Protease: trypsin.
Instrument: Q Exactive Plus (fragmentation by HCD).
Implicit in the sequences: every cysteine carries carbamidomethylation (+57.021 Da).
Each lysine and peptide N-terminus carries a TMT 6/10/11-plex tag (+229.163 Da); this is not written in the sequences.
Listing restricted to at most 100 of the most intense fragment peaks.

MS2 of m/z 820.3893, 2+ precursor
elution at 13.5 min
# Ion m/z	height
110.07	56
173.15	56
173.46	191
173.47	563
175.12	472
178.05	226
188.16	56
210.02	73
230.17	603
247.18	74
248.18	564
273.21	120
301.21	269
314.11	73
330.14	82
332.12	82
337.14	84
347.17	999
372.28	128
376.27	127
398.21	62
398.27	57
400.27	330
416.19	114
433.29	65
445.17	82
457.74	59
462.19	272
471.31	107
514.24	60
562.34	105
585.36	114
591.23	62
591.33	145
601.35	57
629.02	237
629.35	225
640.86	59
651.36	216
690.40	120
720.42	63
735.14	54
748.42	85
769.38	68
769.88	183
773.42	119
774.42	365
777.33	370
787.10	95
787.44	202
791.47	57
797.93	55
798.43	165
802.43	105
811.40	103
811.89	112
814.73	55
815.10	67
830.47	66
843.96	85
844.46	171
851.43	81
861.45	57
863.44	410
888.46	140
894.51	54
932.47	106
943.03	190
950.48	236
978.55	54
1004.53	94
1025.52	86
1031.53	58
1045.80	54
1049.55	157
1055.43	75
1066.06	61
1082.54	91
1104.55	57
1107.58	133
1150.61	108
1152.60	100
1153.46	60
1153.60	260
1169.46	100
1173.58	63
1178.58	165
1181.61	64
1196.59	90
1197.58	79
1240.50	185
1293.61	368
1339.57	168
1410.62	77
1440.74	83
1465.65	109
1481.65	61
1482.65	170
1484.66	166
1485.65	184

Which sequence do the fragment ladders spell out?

The precursor m/z of 820.3893 at charge 2+ translates to a neutral mass of 1638.764 Da.

y-ion ladder, read starting at the C-terminus, from H2O plus a proton (19.018):
y1 175.12: +156.10 = R
y3 347.17: +172.05 = a gap that may be D + G (this step gives no order)
y4 462.19: +115.02 = perhaps D
y5 591.23: +129.04 = E
y7 777.33: +186.10 = a gap that may be S + V (this step gives no order)
y9 1055.43: +278.10 = a gap that may be D + Y, or F + M (this step gives no order)
y10 1169.46: +114.03 = N
y11 1240.50: +71.04 = A
y12 1339.57: +99.07 = V
From the final y ion to the whole peptide (MH+): 300.20 = A with the terminal +229.16

b ladder, starting at 1.007 for a proton, read from the N-terminus:
b1 301.21: +300.20 = A with the terminal +229.16
b2 400.27: +99.06 = V
b3 471.31: +71.04 = A
b4 585.36: +114.05 = N
b5 748.42: +163.06 = Y
b6 863.44: +115.02 = D
b7 950.48: +87.04 = S
b8 1049.55: +99.07 = V
b9 1178.58: +129.03 = E
b10 1293.61: +115.03 = perhaps D
b12 1465.65: +172.04 = a gap that may be D + G (this step gives no order)
From: last b ion; to: whole peptide (MH+ - H2O); difference: 156.11 = R

Sequence with mass gaps: AVANYDSVE(115.03 Da)(172.04 Da)R.

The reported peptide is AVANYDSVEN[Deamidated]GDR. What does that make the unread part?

115.03: N[Deamidated], 115.027 by calculation
172.04: GD, 172.048 by calculation
The whole peptide comes to 1638.769 Da, against 1638.764 measured.

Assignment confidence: 99%
Assignments:
175.12	y1
347.17	y3
462.19	y4
591.23	y5
777.33	y7
1055.43	y9
1169.46	y10
1240.50	y11
1339.57	y12
301.21	b1
400.27	b2
471.31	b3
585.36	b4
748.42	b5
863.44	b6
950.48	b7
1049.55	b8
1178.58	b9
1293.61	b10
1465.65	b12
330.14	y3-NH3
445.17	y4-NH3
932.47	b7-H2O
1031.53	b8-H2O
273.21	a1
372.28	a2
720.42	a5
230.17	tag ion